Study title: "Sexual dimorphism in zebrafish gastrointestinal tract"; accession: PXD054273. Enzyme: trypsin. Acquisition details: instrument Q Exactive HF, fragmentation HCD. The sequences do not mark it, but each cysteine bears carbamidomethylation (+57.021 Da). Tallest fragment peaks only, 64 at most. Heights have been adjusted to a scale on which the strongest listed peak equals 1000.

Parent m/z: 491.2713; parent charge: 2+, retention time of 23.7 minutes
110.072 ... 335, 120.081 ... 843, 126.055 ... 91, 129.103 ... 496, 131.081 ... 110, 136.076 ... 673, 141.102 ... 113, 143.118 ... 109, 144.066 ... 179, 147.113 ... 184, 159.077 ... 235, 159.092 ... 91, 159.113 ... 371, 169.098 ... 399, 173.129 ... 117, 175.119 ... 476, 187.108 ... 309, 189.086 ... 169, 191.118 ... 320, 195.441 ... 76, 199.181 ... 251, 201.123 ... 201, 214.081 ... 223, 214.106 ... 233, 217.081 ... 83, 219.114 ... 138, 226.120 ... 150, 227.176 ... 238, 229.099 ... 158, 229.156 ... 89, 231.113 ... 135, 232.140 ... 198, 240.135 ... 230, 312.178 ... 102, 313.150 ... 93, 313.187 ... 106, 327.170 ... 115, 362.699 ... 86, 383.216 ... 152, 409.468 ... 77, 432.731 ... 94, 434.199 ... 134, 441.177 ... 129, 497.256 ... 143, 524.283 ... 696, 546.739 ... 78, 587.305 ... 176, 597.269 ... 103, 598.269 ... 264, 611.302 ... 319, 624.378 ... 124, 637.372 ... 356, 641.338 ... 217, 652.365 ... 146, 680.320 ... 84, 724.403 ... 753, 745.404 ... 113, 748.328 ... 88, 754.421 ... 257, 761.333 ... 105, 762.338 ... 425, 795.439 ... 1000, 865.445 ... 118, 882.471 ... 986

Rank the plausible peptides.
  VSASISYVR: 99%

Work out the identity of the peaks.
131.081 -> internal SA-28; 136.076 -> imm. Y; 159.077 -> internal SA; 159.113 -> a2; 169.098 -> b2-18; 173.129 -> internal SI-28; 175.119 -> y1; 187.108 -> b2; 201.123 -> internal SI; 240.135 -> b3-18; 327.170 -> b4-18; 362.699 -> y6^2; 432.731 -> y8-18^2; 524.283 -> y4; 637.372 -> y5; 724.403 -> y6; 795.439 -> y7; 865.445 -> y8-17; 882.471 -> y8

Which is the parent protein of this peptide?
Aminopeptidase (enpep, B8JIB4), residues 689 to 697.

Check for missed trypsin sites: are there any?
No missed cleavages.

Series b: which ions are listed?
b2.

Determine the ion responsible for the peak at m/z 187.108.
mz=187.108; ion=b2; description=the first 2 residues (VS), charge 1+